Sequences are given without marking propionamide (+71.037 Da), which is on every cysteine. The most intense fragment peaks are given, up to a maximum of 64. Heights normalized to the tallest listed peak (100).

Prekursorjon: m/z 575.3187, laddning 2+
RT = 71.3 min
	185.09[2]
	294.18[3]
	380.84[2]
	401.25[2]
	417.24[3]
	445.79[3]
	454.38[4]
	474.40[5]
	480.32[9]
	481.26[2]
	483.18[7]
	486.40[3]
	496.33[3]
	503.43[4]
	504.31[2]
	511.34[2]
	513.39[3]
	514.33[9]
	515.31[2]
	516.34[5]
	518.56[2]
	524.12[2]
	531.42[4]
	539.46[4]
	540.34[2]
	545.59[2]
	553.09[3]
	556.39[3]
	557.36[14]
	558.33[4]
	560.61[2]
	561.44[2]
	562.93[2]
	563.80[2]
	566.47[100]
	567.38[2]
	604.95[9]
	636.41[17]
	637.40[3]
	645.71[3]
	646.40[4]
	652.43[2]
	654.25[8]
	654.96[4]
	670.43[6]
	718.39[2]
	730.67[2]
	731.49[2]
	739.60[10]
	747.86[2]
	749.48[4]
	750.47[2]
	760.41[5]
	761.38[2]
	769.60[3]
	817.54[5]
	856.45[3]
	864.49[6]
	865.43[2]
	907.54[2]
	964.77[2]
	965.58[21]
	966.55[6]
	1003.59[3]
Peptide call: ALTDLGVWFK
Chance of being right: 0.99
Monoisotopic mass: 1148.6230 Da
Error: -0.1 ppm
Explained intensity: 57%
Bond coverage: 7 of 9
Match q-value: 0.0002
Measured neutral mass: 1148.623 Da
Residues the ladder does not order: A1-L2, G6-V7
Peak identities: {"precursor-H2O²⁺": 566.47, "y8": 965.58, "y5": 636.41, "b5": 514.33, "y3": 480.32, "b7": 670.43, "y8 13C": 966.55, "y7": 864.49, "y6": 749.48, "b8": 856.45, "y5 13C": 637.40, "y2": 294.18, "b9": 1003.59, "b5-H2O": 496.33, "y7 13C": 865.43, "b2": 185.09, "y3 13C": 481.26, "b7-H2O": 652.43, "y6 13C": 750.47, "b5 13C": 515.31, "b4": 401.25}

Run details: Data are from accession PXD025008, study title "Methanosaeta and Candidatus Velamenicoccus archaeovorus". Conditions of this sample: run type: fraction series; organism: Methanosaeta and Candidatus Velamenicoccus archaeovorus (enrichment culture); material: cells; medium: methanogenic medium with limonene as carbon source; extract: 10 000 S pellet (10kS cells); fraction: gel slice 02. Proteolysis: trypsin. Setup: LTQ Orbitrap Velos, CID. The fragment scans are low resolution (about ±0.5 m/z).